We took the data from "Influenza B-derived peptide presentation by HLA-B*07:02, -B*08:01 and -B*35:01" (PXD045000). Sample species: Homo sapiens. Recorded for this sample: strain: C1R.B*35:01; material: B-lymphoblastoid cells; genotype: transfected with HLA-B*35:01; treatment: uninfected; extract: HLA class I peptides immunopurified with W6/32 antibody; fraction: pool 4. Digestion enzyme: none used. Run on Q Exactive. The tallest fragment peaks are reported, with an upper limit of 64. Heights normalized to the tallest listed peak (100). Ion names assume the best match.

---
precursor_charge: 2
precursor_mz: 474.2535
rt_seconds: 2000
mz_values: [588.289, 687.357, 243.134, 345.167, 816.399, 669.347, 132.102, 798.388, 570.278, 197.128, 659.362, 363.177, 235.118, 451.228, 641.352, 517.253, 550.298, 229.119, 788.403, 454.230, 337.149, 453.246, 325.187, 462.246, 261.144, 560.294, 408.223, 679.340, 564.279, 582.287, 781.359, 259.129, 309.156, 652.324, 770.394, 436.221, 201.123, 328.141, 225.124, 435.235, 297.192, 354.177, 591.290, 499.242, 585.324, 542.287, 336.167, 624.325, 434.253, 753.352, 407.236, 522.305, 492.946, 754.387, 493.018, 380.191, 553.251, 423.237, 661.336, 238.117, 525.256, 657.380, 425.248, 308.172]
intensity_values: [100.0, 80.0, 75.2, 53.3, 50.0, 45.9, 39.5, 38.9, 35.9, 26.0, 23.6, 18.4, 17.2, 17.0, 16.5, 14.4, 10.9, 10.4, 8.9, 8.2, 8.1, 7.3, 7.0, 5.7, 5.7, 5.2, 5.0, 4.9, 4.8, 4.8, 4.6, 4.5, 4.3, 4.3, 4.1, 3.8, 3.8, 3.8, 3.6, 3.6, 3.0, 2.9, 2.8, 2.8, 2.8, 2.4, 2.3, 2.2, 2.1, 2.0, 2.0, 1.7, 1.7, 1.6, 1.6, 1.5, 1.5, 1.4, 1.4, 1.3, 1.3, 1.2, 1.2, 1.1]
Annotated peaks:
132.10,y1
261.14,y2
585.32,y6
235.12,b2
363.18,b3
517.25,b5
259.13,b5 2+
588.29,b6
687.36,b7
816.40,b8
243.13,y2-H2O
345.17,b3-H2O
499.24,b5-H2O
570.28,b6-H2O
669.35,b7-H2O
798.39,b8-H2O
560.29,a6
659.36,a7
788.40,a8
201.12,internal VE-CO
229.12,internal VE
325.19,internal PGAV
354.18,internal QPGA
380.19,internal PQPG
451.23,internal PQPGA
454.23,internal PGAVE
550.30,internal PQPGAV
Suggested sequence: HPQPGAVEL (near certain)
Mods: none; Molecular formula: C42H66N12O13; Calculated mass: 946.4872 Da; Intensity explained: 82%; Bond coverage: 6 of 8; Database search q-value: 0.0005; Source protein: Multifunctional protein CAD (CAD, P27708); Protein positions: 2025-2033; Protein's organism: Homo sapiens; Neutral mass: 946.492 Da